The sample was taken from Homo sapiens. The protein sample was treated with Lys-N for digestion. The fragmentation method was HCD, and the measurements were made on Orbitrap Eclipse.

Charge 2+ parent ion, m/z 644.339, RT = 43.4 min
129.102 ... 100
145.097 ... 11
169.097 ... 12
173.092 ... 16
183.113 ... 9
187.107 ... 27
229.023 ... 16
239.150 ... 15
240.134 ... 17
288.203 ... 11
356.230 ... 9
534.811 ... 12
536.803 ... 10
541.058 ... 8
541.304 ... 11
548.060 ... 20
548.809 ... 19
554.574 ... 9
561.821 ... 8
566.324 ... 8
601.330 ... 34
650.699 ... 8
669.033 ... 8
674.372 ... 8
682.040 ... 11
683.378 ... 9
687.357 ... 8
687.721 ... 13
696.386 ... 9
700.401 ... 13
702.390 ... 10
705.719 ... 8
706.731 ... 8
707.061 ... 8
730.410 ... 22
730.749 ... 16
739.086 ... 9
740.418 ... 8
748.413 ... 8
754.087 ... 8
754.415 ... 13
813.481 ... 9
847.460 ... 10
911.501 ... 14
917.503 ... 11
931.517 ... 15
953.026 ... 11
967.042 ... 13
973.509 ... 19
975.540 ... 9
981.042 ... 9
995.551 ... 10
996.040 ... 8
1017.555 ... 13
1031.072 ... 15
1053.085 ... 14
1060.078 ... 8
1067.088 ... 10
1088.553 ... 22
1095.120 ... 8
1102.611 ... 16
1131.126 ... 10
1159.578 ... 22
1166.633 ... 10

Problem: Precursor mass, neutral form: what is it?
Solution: That works out to 1286.663 Da: (m/z − 1.00728) × 2.

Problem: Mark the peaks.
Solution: 288.20 -> y_2, 601.33 -> y_5, 700.40 -> y_6, 813.48 -> y_7, 973.51 -> y_8, 1088.55 -> y_9, 1159.58 -> y_10, 687.36 -> b_6, 683.38 -> y_6-NH3, 183.11 -> b_2-NH3

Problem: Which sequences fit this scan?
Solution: KADC[Carbamidomethyl]LVPSEIR (confidence 0.99)